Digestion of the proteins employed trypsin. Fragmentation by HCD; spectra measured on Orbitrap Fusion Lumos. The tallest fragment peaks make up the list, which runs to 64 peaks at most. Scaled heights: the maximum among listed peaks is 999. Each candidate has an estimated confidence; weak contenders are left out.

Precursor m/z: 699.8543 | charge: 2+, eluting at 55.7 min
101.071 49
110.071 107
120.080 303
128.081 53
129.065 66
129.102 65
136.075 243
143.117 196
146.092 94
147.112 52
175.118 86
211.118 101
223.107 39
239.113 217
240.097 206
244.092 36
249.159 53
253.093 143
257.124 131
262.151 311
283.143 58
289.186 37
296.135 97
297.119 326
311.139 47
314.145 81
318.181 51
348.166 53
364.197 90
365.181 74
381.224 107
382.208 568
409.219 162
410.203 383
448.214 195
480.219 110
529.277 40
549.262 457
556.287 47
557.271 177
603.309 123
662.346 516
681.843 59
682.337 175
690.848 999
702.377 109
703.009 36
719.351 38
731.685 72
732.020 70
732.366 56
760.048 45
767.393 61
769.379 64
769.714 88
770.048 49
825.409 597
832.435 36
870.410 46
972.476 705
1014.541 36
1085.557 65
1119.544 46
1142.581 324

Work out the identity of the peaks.
  690.848 parent-H2O²⁺
  972.476 y8
  825.409 y7
  662.346 y6
  549.262 y5
  410.203 b4-NH3
  297.119 b3-NH3
  1142.581 y10
  262.151 y2
  120.080 immonium F
  136.075 immonium Y
  239.113 b2-H2O
  240.097 b2-NH3
  448.214 y4
  557.271 b5-NH3
  409.219 b4-H2O
  257.124 b2
  296.135 b3-H2O
  175.118 y1
  314.145 b3
  1085.557 y9
  283.143 int. FY-CO
  318.181 int. GIF
  101.071 a1
  311.139 int. FY
  556.287 b5-H2O
  1119.544 b10-H2O
  719.351 b6-H2O
  832.435 b7-H2O

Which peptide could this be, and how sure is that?
  QQGIFYITGESR: near certain

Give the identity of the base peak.
m/z 690.848, ion parent-H2O²⁺, the whole peptide after loss of water.

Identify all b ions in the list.
b2 and b3.